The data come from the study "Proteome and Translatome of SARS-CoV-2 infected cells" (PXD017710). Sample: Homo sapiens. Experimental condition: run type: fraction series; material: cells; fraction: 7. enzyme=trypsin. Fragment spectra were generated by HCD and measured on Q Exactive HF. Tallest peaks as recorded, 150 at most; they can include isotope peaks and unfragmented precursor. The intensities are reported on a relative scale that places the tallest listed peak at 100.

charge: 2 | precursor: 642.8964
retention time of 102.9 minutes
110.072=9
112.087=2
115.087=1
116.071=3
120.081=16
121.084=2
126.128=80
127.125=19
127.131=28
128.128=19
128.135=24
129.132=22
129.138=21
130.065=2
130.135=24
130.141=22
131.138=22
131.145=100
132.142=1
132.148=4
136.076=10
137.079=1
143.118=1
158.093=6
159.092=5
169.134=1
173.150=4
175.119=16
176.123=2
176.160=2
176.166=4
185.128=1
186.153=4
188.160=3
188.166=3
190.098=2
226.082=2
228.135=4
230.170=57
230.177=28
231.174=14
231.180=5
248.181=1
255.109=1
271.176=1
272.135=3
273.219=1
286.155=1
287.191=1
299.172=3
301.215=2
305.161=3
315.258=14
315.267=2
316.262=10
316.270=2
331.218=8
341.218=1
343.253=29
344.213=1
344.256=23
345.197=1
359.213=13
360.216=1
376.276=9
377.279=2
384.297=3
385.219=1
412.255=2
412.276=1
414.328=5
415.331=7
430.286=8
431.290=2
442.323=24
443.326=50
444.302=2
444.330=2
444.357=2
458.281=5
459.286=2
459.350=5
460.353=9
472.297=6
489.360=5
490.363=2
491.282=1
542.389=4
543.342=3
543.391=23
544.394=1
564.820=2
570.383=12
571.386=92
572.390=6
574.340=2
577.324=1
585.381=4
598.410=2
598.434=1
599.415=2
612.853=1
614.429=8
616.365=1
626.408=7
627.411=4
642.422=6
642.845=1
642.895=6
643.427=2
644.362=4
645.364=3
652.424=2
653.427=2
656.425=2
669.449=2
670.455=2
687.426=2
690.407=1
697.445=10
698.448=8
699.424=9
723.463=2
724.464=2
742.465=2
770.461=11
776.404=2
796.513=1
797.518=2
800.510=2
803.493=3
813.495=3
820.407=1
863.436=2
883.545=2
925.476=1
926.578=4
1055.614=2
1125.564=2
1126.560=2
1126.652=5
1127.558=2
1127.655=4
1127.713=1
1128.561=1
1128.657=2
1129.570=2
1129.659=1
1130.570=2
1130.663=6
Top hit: [TMT6plex]-EILNAILNR
Confidence in the match: good
Competing matches: nothing close
Monoisotopic mass: 1283.7764 Da; Explained intensity: 47%; Bonds covered: 7 of 8; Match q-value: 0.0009; Protein's organism: Homo sapiens; Stretches of unproven order: L7-N8
Interpreted peaks: 175.119 y1, 813.495 y7, 926.578 y8, 359.213 b1, 472.297 b2, 585.381 b3, 699.424 b4, 770.461 b5, 883.545 b6, 158.093 y1-NH3, 272.135 y2-NH3, 385.219 y3-NH3, 331.218 a1, 444.302 a2, 742.465 a5, 642.895 precursor²⁺, 112.087 Imm-R-NH3, 230.170 whole tag, 126.128 reporter, 127.125 reporter, 127.131 reporter, 128.128 reporter, 128.135 reporter, 129.132 reporter, 129.138 reporter, 130.135 reporter, 130.141 reporter, 131.138 reporter, 131.145 reporter, 132.142 reporter M+1, 132.148 reporter M+1, 176.123 y1 M+1, 231.174 whole tag M+1, 360.216 b1 M+1
Probable co-eluting peptide: [TMT6plex]-LSPVAVQNYAYLK[TMT6plex]/3 at m/z 642.05, with 376.276 y1, 430.286 b2, 489.360 y2, 626.408 b4, 652.424 y3, 697.445 b5, 723.463 y4, 796.513 b6